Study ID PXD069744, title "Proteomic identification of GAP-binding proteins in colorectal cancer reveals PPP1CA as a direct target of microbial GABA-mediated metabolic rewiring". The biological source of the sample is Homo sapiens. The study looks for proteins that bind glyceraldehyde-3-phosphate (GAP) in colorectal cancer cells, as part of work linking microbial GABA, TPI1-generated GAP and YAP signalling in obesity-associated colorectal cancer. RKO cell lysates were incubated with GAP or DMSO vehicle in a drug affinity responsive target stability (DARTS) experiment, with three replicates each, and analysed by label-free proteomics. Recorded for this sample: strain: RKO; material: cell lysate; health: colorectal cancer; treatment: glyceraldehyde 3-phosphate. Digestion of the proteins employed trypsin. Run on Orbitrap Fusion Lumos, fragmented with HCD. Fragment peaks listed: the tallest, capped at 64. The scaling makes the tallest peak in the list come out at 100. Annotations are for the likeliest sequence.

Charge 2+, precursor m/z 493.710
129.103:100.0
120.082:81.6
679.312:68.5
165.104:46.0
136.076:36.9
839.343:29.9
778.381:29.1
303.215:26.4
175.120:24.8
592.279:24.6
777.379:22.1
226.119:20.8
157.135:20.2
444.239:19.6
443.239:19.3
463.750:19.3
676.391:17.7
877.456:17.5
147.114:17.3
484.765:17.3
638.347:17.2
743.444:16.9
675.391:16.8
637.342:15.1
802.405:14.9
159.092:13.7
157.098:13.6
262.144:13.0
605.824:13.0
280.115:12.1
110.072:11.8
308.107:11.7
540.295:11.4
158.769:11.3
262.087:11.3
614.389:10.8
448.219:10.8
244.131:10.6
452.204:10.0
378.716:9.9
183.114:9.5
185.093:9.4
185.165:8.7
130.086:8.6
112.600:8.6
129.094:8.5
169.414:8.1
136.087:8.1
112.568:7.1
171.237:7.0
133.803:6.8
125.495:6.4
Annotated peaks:
Imm-F 120.082
y1-H2O 129.103
y1-NH3 130.086
y1 147.114
Imm-W 159.092
y2-H2O 244.131
y2 262.144
a2 280.115
b2 308.107
y3 448.219
y5 592.279
y6 679.312
y7 839.343
Best match: FC[Carbamidomethyl]SGSWDK (99%)
Modifications: carbamidomethylation on C2
Formula: C43H59N11O14S
Explained intensity: 40%
Protein's organism: Homo sapiens